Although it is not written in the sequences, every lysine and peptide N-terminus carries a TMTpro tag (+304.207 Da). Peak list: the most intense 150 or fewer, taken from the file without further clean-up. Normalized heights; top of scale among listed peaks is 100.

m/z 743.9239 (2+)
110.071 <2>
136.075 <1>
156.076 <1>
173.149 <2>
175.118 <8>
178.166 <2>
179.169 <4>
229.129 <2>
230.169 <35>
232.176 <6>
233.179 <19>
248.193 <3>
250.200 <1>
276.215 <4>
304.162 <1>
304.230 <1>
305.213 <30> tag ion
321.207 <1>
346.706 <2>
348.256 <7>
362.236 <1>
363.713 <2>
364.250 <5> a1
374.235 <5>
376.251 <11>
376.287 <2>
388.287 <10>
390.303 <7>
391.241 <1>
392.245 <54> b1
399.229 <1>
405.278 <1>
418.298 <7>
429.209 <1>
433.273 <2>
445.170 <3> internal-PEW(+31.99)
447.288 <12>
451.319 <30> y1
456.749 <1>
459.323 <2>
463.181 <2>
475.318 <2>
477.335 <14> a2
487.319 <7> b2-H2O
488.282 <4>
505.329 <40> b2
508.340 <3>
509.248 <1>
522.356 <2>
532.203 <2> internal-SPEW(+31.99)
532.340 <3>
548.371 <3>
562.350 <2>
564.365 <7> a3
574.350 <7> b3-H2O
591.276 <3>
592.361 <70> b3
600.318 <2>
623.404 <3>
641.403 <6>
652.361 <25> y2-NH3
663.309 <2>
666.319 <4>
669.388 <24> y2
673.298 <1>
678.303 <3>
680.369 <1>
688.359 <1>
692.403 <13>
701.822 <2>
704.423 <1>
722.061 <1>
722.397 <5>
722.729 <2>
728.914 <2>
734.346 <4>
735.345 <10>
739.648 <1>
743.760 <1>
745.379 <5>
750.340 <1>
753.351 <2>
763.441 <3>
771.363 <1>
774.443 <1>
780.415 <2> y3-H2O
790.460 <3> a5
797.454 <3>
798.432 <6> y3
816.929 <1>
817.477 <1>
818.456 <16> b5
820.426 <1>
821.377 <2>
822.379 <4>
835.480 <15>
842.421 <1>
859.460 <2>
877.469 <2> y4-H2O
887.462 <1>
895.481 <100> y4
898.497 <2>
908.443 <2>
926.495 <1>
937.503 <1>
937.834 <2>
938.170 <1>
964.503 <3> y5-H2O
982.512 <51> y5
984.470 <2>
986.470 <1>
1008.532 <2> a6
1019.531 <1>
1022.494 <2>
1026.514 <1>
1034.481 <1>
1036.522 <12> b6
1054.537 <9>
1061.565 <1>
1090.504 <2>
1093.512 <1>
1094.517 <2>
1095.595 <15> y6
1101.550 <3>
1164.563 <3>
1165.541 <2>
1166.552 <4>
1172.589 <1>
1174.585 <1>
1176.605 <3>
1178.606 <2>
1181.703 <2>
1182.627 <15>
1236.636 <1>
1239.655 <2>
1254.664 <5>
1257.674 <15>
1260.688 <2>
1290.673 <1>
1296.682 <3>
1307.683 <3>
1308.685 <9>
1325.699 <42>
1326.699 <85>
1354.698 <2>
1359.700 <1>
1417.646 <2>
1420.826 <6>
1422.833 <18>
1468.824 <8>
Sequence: SISPEW(+31.99)K (90%)
PTMs: dioxidation on W6
Cleavages seen: 6 of 6
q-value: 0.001
Protein match: Unconventional myosin-Ic (Myo1c, Q9WTI7)
Protein positions: 862-868
Taxon: Mus musculus
Observed mass: 1485.833 Da

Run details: The sample derives from Mus musculus. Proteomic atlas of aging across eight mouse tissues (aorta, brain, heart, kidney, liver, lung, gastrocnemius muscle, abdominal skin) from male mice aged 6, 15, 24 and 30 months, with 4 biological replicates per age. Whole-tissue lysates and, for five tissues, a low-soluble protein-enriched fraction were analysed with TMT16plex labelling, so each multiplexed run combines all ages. Conditions of this sample: strain: C57BL/6J; genotype: wild type; mixed in run: ages 6, 15, 24 and 30 months. The sample was digested using trypsin. Instrument used: Orbitrap Fusion Lumos.